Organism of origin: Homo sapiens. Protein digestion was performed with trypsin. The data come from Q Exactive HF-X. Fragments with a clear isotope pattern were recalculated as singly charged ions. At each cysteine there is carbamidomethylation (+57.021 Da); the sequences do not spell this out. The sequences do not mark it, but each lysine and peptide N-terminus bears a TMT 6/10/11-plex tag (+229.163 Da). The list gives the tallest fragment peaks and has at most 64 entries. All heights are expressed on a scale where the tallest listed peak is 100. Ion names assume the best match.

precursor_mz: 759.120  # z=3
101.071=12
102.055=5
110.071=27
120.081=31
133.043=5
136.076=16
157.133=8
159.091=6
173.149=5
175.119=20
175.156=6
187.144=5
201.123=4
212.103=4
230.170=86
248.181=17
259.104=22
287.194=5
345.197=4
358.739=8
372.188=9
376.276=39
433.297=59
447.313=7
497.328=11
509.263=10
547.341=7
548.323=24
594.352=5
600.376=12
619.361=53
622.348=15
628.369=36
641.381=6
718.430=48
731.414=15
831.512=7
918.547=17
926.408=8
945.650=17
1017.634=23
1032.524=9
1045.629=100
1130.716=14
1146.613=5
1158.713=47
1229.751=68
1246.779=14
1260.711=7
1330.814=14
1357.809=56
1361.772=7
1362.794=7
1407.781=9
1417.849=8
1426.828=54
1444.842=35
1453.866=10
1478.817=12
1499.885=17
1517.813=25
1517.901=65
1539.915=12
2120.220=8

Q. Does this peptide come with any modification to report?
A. Yes, modified as follows: deamidation on N13.

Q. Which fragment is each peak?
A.
376.276: y1 +K
433.297: y2 +G
548.323: y3 +N[Deamidated]
619.361: y4 +A
718.430: y5 +V
831.512: y6 +I
918.547: y7 +S
358.739: b2^2 +KE
1045.629: b5 +LSE
1158.713: b6 +I
1229.751: b7 +A
1357.809: b8 +Q
1444.842: b9 +S
1426.828: b9-H2O
1539.915: b10-H2O
1017.634: a5
1130.716: a6
201.123: internal LS
101.071: immonium Q
102.055: immonium E
230.170: intact tag

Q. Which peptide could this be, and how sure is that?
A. KELSEIAQSIVAN[Deamidated]GK
Reliability: secure

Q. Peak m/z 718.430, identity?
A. m/z 718.430: y5, the last 5 residues (VANGK), charge 1+.

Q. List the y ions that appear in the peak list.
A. y1, y2, y3, y4, y5, y6 and y7.

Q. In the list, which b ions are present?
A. b2, b5, b6, b7, b8 and b9.

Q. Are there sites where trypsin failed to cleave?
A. The number of missed sites is 1: after K1.